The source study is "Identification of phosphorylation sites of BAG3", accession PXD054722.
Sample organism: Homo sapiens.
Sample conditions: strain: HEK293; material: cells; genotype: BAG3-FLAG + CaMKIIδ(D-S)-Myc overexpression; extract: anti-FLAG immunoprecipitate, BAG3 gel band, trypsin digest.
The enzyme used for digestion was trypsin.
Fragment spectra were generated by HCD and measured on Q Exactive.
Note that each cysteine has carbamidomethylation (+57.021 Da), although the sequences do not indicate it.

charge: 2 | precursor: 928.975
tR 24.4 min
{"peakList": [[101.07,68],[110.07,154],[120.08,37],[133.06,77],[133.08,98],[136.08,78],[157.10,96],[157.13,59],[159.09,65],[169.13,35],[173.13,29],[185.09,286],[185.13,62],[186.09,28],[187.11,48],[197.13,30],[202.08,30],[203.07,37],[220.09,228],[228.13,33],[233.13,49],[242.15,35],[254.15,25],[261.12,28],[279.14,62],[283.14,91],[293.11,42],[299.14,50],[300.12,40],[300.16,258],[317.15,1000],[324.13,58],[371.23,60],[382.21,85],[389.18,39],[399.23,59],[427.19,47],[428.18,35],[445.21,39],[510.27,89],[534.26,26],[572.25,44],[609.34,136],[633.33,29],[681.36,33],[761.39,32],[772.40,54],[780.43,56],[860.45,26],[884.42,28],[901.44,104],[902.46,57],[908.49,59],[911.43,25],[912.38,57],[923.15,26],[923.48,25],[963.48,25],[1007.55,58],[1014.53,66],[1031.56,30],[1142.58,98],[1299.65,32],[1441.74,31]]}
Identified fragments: 317.15 is y3, 185.09 is int(PS), 300.16 is b3, 220.09 is y2, 609.34 is int(PGQVQV), 157.10 is int(PS-CO), 283.14 is int(PGQ), 510.27 is int(PGQVQ), 382.21 is int(VPGQ), 136.08 is Imm-Y, 133.06 is y1, 101.07 is Imm-Q, 185.13 is b2, 908.49 is b9, 157.13 is a2, 399.23 is b4, 1007.55 is b10, 780.43 is b8, 299.14 is y3-H2O, 427.19 is y4-H2O, 293.11 is int(YE), 300.12 is y3-NH3, 445.21 is y4, 203.07 is y2-NH3, 428.18 is y4-NH3, 169.13 is int(VP-CO), 242.15 is int(LQ), 681.36 is b7, 228.13 is int(QV), 1299.65 is b12, 202.08 is y2-H2O, 197.13 is int(VP), 186.09 is int(PS)+i, 254.15 is int(VPG)
Top candidate: AIDVPGQVQVYELQPSN, firm
Elemental formula: C82H129N21O28
Monoisotopic mass: 1855.9316 Da
Intensity explained: 69%
Cleavages seen: 12 of 16
Species: Homo sapiens
Neutral mass: 1855.935 Da
Peptide ends: one end was not made by the enzyme
Residues whose order the peaks leave open: A1-I2, P5-Q7, Y11-E12